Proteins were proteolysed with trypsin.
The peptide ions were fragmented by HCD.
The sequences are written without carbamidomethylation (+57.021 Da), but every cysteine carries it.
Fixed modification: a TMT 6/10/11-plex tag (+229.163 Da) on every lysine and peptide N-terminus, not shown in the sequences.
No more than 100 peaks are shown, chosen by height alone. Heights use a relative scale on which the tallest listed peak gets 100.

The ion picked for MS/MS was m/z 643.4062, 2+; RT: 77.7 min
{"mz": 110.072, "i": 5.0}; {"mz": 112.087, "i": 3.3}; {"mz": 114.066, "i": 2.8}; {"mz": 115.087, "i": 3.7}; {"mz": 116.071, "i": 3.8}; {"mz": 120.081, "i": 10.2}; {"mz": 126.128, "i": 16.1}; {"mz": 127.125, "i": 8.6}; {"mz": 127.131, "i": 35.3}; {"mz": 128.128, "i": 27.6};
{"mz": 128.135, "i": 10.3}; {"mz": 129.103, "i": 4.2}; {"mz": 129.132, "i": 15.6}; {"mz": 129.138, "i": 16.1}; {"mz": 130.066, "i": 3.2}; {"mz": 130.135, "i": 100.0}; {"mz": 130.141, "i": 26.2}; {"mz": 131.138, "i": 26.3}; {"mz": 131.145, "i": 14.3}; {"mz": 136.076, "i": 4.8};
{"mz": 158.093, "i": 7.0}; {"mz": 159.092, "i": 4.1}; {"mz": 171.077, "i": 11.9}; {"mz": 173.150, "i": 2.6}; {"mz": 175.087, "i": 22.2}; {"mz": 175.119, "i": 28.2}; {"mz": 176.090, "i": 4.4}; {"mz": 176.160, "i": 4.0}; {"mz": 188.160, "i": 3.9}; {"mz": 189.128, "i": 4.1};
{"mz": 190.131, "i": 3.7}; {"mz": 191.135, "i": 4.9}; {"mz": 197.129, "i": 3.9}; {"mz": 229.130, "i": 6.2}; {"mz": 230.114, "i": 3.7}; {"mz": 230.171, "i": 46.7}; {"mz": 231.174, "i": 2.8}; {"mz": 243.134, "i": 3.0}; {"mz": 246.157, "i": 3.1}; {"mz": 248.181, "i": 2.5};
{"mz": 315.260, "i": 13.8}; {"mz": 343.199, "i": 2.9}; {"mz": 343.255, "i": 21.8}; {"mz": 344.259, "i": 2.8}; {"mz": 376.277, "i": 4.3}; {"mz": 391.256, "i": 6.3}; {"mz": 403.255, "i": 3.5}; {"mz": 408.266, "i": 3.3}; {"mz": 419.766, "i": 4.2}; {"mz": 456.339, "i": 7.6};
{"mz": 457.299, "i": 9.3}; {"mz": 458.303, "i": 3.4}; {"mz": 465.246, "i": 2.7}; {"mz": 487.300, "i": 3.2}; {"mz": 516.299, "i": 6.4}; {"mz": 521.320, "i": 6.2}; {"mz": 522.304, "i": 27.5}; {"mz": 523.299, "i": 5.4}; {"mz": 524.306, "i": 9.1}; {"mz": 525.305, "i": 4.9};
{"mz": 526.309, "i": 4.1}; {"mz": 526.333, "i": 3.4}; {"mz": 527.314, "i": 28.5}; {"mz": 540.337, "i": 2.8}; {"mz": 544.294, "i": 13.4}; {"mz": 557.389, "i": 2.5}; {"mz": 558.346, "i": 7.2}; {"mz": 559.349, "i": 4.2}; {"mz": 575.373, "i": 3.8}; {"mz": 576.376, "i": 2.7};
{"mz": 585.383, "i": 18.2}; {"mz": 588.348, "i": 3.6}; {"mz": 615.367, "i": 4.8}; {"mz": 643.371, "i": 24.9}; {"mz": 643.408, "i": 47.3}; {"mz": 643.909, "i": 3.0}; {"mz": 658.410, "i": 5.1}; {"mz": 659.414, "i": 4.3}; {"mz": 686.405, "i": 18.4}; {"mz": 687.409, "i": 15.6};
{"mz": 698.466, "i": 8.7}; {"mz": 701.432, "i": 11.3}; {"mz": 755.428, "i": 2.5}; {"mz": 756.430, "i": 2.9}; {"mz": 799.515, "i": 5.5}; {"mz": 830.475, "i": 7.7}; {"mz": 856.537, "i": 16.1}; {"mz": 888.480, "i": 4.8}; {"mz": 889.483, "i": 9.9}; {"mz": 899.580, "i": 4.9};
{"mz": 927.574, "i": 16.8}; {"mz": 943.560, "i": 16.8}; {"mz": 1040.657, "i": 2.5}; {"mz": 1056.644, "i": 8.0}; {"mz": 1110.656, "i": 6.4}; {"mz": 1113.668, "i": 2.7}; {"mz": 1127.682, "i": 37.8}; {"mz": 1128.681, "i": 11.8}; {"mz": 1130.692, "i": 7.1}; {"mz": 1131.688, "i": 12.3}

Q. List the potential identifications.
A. LLELTGAIAR (99%)

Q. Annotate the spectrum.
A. 112.09 = imm R-NH3, 126.13 = reporter ion, 127.13 = reporter ion, 127.13 = reporter ion, 128.13 = reporter ion, 128.14 = reporter ion, 129.13 = reporter ion, 129.14 = reporter ion, 130.14 = reporter ion, 130.14 = reporter ion, 131.14 = reporter ion, 131.15 = reporter ion, 158.09 = y1-NH3+, 175.12 = y1+, 229.13 = y2-NH3+, 230.11 = TGA internal, 230.17 = intact tag, 231.17 = intact tag isotope, 246.16 = y2+, 315.26 = a1+, 343.20 = LTGA internal, 343.26 = b1+, 344.26 = b1+ isotope, 456.34 = b2+, 487.30 = y5+, 557.39 = a3+, 585.38 = b3+, 588.35 = y6+, 643.41 = prec++, 643.91 = prec++ isotope, 698.47 = b4+, 701.43 = y7+, 799.52 = b5+, 830.48 = y8+, 856.54 = b6+, 899.58 = a7+, 927.57 = b7+, 943.56 = y9+, 1040.66 = b8+

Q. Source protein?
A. Translation factor waclaw, mitochondrial (waw, Q9VRH6), residues 119 to 128; it is shared, with other genes numbering 1.

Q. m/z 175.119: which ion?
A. For m/z 175.119, the assignment is y1+: the last residue (R), charge 1+.